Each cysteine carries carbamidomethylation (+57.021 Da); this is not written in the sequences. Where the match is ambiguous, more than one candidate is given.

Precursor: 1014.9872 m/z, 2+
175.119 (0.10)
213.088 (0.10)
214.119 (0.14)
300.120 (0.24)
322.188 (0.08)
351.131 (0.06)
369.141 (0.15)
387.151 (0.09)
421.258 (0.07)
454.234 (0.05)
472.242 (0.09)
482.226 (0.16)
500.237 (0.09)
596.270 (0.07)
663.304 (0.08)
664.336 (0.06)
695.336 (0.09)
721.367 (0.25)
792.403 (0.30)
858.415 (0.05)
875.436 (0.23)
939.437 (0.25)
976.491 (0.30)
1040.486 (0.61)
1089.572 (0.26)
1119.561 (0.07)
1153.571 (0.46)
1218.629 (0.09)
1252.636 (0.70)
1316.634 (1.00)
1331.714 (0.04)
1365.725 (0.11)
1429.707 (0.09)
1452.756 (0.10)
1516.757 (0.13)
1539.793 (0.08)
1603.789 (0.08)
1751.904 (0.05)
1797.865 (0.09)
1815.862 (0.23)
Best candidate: VNPDSSIYLTM(ox)AGNEVFR
Confidence: confident, 99%
Next best: n/a
Mods: oxidation on M11
Elemental formula: C88H137N23O30S
Calculated monoisotopic mass: 2027.9622 Da
Error: -1.2 ppm
Intensity explained: 87%
Cleavages seen: 13 of 17
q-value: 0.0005
Protein match: Beta-ketoacyl-[acyl-carrier-protein] synthase III (fabH, A0A7H8UIN5)
Residues: 197-214
Order taken from the database: V1-N2, P3-D4, G13-E15
Labelled peaks:
175.119 (0.10) "y1"
213.088 (0.10) "PD internal"
214.119 (0.14) "b2"
300.120 (0.24) "PDS internal"
322.188 (0.08) "y2"
351.131 (0.06) "?"
369.141 (0.15) "?"
387.151 (0.09) "PDSS internal"
421.258 (0.07) "y3"
454.234 (0.05) "?"
472.242 (0.09) "?"
482.226 (0.16) "?"
500.237 (0.09) "PDSSI internal"
596.270 (0.07) "?"
663.304 (0.08) "PDSSIY internal"
664.336 (0.06) "?"
695.336 (0.09) "b7-18"
721.367 (0.25) "y6"
792.403 (0.30) "y7"
858.415 (0.05) "?"
875.436 (0.23) "y8-64"
939.437 (0.25) "y8"
976.491 (0.30) "y9-64"
1040.486 (0.61) "y9"
1089.572 (0.26) "y10-64"
1119.561 (0.07) "?"
1153.571 (0.46) "y10"
1218.629 (0.09) "?"
1252.636 (0.70) "y11-64"
1316.634 (1.00) "y11"
1331.714 (0.04) "?"
1365.725 (0.11) "y12-64"
1429.707 (0.09) "y12"
1452.756 (0.10) "y13-64"
1516.757 (0.13) "y13"
1539.793 (0.08) "y14-64"
1603.789 (0.08) "y14"
1751.904 (0.05) "?"
1797.865 (0.09) "y16-18"
1815.862 (0.23) "y16"

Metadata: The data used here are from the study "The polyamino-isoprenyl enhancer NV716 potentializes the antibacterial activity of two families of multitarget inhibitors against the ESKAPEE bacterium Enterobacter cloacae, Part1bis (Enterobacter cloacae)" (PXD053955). The origin of the sample is Enterobacter cloacae. The proteins had been digested by trypsin. Instrument used: Q Exactive Plus. Fragment m/z values are singly charged equivalents where a charge could be assigned, and as recorded otherwise.